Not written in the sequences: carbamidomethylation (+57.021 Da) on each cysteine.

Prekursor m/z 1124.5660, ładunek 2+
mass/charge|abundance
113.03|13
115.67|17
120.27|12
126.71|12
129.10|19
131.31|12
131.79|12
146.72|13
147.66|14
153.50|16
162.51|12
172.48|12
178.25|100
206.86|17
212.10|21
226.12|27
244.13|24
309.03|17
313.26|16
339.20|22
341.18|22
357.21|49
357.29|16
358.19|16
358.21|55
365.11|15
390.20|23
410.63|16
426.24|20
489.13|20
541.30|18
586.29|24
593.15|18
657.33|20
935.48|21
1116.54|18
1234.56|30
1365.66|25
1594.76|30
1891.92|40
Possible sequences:
  KDIPSLQTLW(+15.99)ETYANNPNK (confidence 0.35)
Precursor neutral mass: 2247.117 Da
Matched peaks: y(1)-H2O 129.10, int. NP 212.10, b(2)-H2O 226.12, b(2) 244.13, b(3)-H2O 339.20, y(3)-NH3 341.18, b(3) 357.21, y(3) 358.21, int. PSLQ 426.24, b(5) 541.30, y(5) 586.29, y(6) 657.33, y(10)-H2O 1234.56, y(11) 1365.66, y(13) 1594.76, y(16) 1891.92

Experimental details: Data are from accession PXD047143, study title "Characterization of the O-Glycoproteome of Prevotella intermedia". The sample material stems from Prevotella intermedia ATCC 25611 = DSM 20706. The sample: strain: ATCC 25611. Proteins were subjected to digestion with trypsin. Peptides were fragmented with HCD and the spectra were recorded on Orbitrap Fusion Lumos.